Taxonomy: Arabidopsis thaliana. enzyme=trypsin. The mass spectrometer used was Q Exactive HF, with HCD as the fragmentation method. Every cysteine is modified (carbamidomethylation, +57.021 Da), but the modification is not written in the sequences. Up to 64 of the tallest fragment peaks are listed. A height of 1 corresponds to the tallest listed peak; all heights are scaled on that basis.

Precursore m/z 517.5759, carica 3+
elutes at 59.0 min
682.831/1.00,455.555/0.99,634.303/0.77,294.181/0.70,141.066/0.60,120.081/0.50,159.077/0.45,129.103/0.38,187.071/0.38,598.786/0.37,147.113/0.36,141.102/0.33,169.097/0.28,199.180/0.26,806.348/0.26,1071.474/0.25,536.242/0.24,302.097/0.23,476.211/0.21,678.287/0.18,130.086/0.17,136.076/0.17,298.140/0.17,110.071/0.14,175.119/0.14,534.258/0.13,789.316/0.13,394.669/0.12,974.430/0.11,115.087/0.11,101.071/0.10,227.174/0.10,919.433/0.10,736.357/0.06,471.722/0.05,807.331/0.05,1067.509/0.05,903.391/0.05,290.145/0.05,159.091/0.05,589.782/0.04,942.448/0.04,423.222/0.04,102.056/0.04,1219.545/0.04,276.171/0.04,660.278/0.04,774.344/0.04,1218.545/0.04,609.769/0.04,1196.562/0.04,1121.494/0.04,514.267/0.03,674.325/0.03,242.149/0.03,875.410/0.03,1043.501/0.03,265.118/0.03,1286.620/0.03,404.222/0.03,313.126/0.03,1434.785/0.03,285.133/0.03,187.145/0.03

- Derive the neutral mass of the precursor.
  M = (m/z − 1.00728) × 3 = 1549.706 Da.

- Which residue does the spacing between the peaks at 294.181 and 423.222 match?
  The separation is 129.041, consistent with glutamate (E) at residue mass 129.043.

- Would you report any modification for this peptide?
  No, there is none to report.

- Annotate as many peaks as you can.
  102.056 imm E | 120.081 imm F | 129.103 y1-H2O | 130.086 y1-NH3 | 141.102 internal PA-CO | 147.113 y1 | 159.077 a2 | 169.097 internal PA | 187.071 b2 | 276.171 y2-H2O | 294.181 y2 | 298.140 internal PAE | 404.222 y6^2 | 423.222 y3 | 455.555 y11^3 | 534.258 y8^2 | 589.782 y9-H2O^2 | 598.786 y9^2 | 634.303 y10^2 | 682.831 y11^2 | 1067.509 y8 | 1196.562 y9

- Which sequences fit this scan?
  ADPAEMERVEEFK, probability 99%